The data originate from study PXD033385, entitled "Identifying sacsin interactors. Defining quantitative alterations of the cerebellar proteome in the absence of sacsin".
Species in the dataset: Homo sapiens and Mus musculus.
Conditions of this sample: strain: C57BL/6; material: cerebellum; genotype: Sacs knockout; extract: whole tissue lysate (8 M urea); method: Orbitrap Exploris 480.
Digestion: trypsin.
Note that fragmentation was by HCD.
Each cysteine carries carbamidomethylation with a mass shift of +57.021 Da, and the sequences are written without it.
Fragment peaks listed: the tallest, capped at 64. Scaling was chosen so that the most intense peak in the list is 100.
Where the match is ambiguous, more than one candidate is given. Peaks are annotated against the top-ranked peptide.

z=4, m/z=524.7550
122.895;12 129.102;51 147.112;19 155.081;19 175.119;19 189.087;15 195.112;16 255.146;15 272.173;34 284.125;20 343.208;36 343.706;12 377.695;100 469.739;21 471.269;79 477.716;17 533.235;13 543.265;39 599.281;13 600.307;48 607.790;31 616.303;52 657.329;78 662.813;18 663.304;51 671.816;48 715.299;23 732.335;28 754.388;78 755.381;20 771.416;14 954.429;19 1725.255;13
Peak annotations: y1 = 175.119, y2 = 272.173, y3 = 343.208, y4 = 471.269, y5 = 600.307, y6 = 657.329, y7 = 754.388, y7^2 = 377.695, b6 = 715.299, b9^2 = 543.265, b10^2 = 607.790, b11^2 = 671.816, y2-NH3 = 255.146, b8-H2O^2 = 469.739, b10-NH3^2 = 599.281, b11-H2O^2 = 662.813, b11-NH3^2 = 663.304, int. PG = 155.081, int. PGE = 284.125
Likeliest peptide: ERADNEKLEEQPGEQAPR
ID confidence: 99%
PTMs: none
Calculated monoisotopic mass: 2094.9930 Da
Cleavages seen: 10 of 17
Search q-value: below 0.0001
Observed mass: 2094.991 Da